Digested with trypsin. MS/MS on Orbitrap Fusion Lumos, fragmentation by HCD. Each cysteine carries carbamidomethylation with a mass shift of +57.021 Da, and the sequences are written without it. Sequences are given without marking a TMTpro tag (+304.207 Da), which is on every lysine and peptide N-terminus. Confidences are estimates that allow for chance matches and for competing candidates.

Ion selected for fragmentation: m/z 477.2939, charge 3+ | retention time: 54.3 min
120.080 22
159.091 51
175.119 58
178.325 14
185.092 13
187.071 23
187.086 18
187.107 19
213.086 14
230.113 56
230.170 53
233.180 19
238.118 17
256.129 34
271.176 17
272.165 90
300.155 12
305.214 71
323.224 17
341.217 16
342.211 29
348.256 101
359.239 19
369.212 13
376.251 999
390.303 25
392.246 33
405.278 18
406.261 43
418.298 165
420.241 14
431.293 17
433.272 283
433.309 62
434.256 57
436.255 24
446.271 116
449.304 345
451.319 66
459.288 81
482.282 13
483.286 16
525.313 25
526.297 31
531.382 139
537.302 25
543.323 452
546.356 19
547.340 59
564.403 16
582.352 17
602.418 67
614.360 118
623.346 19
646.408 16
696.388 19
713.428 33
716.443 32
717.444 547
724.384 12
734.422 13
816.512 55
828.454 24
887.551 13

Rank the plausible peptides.
LIADVAPSAIR 99%

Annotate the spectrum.
717.444 is b4, 543.323 is y5, 418.298 is b1, 531.382 is b2, 614.360 is y6, 446.271 is y4, 272.165 is y5 2+, 305.214 is intact tag, 602.418 is b3, 175.119 is y1, 816.512 is b5, 256.129 is APS internal, 713.428 is y7, 526.297 is y5-NH3, 342.211 is y3-NH3, 390.303 is a1, 525.313 is y5-H2O, 828.454 is y8, 187.071 is AD internal, 359.239 is y3, 238.118 is APS-H2O internal, 271.176 is y2-NH3, 185.092 is PS internal, 369.212 is PSAI internal, 887.551 is b6, 300.155 is IAD internal

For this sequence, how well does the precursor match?
Compared with the calculated m/z (477.2948), the error amounts to -1.8 ppm.

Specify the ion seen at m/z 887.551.
The ion observed at m/z 887.551 is b6. It represents the first 6 residues (LIADVA), charge 1+.